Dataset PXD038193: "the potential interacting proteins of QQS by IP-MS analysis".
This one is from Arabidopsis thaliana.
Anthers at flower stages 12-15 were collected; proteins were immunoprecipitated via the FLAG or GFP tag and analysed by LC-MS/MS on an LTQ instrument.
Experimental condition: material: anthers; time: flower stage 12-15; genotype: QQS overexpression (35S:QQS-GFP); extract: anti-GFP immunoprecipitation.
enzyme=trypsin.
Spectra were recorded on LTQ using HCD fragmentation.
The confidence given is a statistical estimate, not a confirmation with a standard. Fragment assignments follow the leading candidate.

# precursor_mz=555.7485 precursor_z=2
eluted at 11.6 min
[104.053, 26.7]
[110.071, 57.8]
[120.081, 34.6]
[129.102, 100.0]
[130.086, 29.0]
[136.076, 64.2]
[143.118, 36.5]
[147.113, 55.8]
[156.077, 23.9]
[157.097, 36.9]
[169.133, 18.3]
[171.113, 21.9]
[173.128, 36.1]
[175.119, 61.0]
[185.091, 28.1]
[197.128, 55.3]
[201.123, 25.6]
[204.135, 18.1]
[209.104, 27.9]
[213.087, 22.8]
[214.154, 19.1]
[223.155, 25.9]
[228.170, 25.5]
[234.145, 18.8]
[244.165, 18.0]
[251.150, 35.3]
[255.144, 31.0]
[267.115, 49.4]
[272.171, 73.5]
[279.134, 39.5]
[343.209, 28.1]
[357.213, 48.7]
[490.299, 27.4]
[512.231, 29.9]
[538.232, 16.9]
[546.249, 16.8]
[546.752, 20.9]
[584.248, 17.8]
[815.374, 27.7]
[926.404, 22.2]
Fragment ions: y1-H2O = 129.10 | y1-NH3 = 130.09 | Y immonium = 136.08 | y1 = 147.11 | a2 = 157.10 | b2 = 185.09 | y8++ = 512.23 | y4 = 584.25 | y7 = 926.40
Suggested sequence: SPDNLC(+57.02)YNK [99%]
Modified residues: carbamidomethylation on C6; Formula: C46H71N13O17S; Monoisotopic mass: 1109.4812 Da; Mass error: +1.2 ppm; Share of listed intensity explained: 28%; Bonds covered: 4 of 8; Neutral mass: 1109.482 Da; Stretches of unproven order: D3-L5, C6-N8